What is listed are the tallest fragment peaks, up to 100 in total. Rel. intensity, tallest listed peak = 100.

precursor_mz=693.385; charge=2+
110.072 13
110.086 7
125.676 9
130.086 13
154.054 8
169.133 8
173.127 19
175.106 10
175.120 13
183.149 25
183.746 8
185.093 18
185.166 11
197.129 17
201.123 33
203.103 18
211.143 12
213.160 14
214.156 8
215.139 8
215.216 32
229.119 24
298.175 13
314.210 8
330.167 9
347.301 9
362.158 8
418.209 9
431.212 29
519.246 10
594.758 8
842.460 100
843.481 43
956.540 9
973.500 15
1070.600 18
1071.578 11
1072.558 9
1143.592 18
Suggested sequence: TTLDLPLITGEGR (0.99)
Bonds covered: 7 of 12
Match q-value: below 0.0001
Precursor neutral mass: 1384.755 Da
Peaks accounted for:
- a2+, 175.106
- y1+, 175.120
- b2-H2O+, 185.093
- b2+, 203.103
- b3-H2O+, 298.175
- internal TLD, 330.167
- y4+, 418.209
- b4+, 431.212
- y5+, 519.246
- y8+, 842.460
- y10+, 1070.600

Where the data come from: The material is from Mycobacterium tuberculosis. The sample: material: cells; medium: Middlebrook 7H9 with OADC; extract: whole-cell lysate, in-gel trypsin digest. Protease used: trypsin. Spectra from Q Exactive.